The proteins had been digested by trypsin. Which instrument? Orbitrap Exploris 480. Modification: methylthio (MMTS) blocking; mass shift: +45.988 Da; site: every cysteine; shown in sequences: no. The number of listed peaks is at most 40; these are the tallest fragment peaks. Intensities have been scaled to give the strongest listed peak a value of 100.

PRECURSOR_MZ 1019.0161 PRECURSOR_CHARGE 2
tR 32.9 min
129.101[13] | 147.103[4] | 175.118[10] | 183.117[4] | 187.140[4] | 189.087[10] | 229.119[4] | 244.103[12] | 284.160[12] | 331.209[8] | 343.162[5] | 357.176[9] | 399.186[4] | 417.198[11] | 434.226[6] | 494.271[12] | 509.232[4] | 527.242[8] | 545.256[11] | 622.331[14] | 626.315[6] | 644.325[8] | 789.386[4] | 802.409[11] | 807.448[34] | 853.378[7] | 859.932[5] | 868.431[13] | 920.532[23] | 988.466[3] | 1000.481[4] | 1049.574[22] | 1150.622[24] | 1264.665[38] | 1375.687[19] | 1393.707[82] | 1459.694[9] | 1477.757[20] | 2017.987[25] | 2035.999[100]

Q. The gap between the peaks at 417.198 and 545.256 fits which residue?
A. The residue matching the gap of 128.058 is glutamine (Q), residue mass 128.059.

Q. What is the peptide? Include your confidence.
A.
1. STIDQVENTELGKQYGVR (0.99)

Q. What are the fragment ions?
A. y12 = 1393.707, y11 = 1264.665, y7 = 807.448, y10 = 1150.622, y8 = 920.532, y9 = 1049.574, y12-18 = 1375.687, y5 = 622.331, y15^2 = 868.431, y4 = 494.271, b3-18 = 284.160, y14-17^2 = 802.409, b4 = 417.198, b5 = 545.256, y1 = 175.118, b2 = 189.087, int. IDQ = 357.176, y3 = 331.209, b6 = 644.325, b5-18 = 527.242, b6-18 = 626.315, int. DQV = 343.162, int. ID = 229.119, b4-18 = 399.186, b9 = 988.466

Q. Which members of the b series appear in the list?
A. b2, b4, b5, b6 and b9.